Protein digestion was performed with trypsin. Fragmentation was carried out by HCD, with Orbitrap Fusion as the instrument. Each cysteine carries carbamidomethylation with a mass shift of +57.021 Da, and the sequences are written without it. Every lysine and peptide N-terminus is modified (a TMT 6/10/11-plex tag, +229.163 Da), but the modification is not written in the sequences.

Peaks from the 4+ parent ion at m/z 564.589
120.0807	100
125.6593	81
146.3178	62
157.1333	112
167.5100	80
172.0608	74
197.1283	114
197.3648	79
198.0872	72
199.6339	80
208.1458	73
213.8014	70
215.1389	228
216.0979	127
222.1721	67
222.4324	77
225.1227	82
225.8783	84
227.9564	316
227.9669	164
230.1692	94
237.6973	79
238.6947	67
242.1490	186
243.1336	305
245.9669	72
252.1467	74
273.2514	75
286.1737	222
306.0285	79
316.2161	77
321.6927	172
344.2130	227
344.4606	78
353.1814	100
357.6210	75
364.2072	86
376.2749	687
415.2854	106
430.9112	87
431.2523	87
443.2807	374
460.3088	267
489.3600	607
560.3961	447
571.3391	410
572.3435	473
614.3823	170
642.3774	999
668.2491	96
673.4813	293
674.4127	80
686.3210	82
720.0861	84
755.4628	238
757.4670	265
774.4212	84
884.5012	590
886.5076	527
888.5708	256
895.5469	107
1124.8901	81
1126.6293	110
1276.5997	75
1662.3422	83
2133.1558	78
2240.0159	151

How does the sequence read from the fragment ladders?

For precursor m/z 564.589 and charge 4+: neutral mass 2254.327 Da.

The y series goes from the C-terminus, and its starting value is water plus a proton (19.018):
y1 376.2749: +357.2571 = K(+229.16)
y2 489.3600: +113.0851 = L/I
y3 560.3961: +71.0361 = A
y4 673.4813: +113.0852 = L/I
y6 888.5708: +215.0895 = perhaps N + T, or Q + S (order unknown)
From the last y ion up to MH+: 1366.76 = a gap of unknown composition

The b ions, taken from the N-terminus, build up from a proton (1.007):
b1 344.2130: +343.2057 = N with the terminal +229.16
b2 443.2807: +99.0677 = V
b3 571.3391: +128.0584 = Q
b4 642.3774: +71.0383 = A
b5 755.4628: +113.0854 = L/I
b6 884.5012: +129.0384 = E
b8 1126.6293: +242.1281 = perhaps E + L/I (order unknown)

b 1126.6293 plus y 888.5708 differs from the neutral mass plus two protons by 241.14 = perhaps L/I + Q (order unknown)

Putting the steps together: NVQALE[242.1281][241.14][215.0895]LALK. This is not a full sequence. L = Leu or Ile.

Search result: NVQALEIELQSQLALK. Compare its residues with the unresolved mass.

242.1281: IE, 242.127 by calculation
241.14: LQ, 241.143 by calculation
215.0895: SQ, 215.091 by calculation
Total: 2254.330 Da calculated, 2254.327 Da from the precursor.

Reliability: 99%
Peak identities: 198.0872 internal QS-H2O; 215.1389 internal LE-CO; 216.0979 internal QS; 225.1227 internal LE-H2O; 230.1692 tag ion; 242.1490 internal LQ; 243.1336 internal LE; 316.2161 a1; 344.2130 b1; 376.2749 y1; 415.2854 a2; 443.2807 b2; 489.3600 y2; 560.3961 y3; 571.3391 b3; 614.3823 a4; 642.3774 b4; 673.4813 y4; 755.4628 b5; 884.5012 b6; 888.5708 y6; 1126.6293 b8